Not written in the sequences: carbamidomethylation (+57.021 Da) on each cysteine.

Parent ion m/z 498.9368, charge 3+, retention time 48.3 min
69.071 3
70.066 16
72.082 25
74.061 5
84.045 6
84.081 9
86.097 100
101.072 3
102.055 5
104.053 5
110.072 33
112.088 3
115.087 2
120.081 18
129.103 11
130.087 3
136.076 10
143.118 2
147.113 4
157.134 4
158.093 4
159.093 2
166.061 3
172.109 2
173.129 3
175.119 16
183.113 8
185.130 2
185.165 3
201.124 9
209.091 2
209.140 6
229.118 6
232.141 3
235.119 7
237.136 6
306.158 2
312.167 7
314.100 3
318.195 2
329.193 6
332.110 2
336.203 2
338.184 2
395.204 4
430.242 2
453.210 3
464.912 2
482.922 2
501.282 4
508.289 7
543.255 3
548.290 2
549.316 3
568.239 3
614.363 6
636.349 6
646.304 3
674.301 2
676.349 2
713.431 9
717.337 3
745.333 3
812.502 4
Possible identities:
  IDPHAPNEILYGR (90%)
PTMs: none; Formula: C67H103N19O20; Calculated monoisotopic mass: 1493.7627 Da; Share of listed intensity explained: 52%; Cleavages seen: 5 of 12; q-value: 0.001
Fragment assignments:
| m/z | ion |
|---|---|
| 175.119 | y1 |
| 232.141 | y2 |
| 395.204 | y3 |
| 508.289 | y4 |
| 229.118 | b2 |
| 158.093 | y1-NH3 |
| 201.124 | a2 |
| 235.119 | internal PH |
| 306.158 | internal PHA |
| 70.066 | immonium P |
| 84.045 | immonium E-H2O |
| 86.097 | immonium L/I |
| 102.055 | immonium E |
| 110.072 | immonium H |
| 112.088 | immonium R-NH3 |
| 136.076 | immonium Y |
Further peaks fit a co-eluting peptide: LDDTVHVVIATPGR (3+), giving y3 329.193, y4 430.242, y5 501.282, y6 614.363, y7 713.431, y8 812.502

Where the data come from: The biological source of the sample is Felis catus. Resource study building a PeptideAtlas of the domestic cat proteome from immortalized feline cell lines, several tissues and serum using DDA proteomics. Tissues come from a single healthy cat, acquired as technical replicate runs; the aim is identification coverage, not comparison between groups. Sample details: material: brain tissue; health: healthy. Enzyme used for proteolysis: trypsin. Measured on Q Exactive HF (HCD).